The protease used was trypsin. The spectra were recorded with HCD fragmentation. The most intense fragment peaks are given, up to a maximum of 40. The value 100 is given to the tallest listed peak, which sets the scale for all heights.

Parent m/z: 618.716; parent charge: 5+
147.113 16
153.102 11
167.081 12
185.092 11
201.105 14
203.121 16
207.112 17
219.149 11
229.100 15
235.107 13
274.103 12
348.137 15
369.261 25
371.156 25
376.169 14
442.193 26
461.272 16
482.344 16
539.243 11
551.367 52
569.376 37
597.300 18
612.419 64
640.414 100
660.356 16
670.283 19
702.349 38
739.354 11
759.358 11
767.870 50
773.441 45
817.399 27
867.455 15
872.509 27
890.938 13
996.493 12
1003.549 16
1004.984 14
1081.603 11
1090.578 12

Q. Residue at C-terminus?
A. Lysine, i.e. K.

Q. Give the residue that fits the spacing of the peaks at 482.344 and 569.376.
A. Peak-to-peak difference 87.032; matches serine (S), residue mass 87.032.

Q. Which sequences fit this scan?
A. RVIISAPSADAPMFVMGVNHEKYDNSLK
Confidence in the match: confident
Lower-ranked matches: none close

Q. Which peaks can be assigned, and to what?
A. 147.113 (y1), 167.081 (int(PS-18)), 185.092 (int(PS)), 201.105 (int(PM-28)), 229.100 (int(PM)), 274.103 (int(SAD)), 369.261 (b3), 371.156 (int(PSAD)), 376.169 (int(PMF)), 442.193 (int(PSADA)), 461.272 (y4), 482.344 (b4), 539.243 (int(PSADAP)), 551.367 (b5-18), 569.376 (b5), 612.419 (a6), 640.414 (b6), 702.349 (y12^2+), 739.354 (y6), 759.358 (y13-17^2+), 767.870 (y13^2+), 817.399 (y14^2+), 867.455 (y7), 890.938 (y15^2+), 996.493 (y8), 1004.984 (y17^2+), 1081.603 (b11)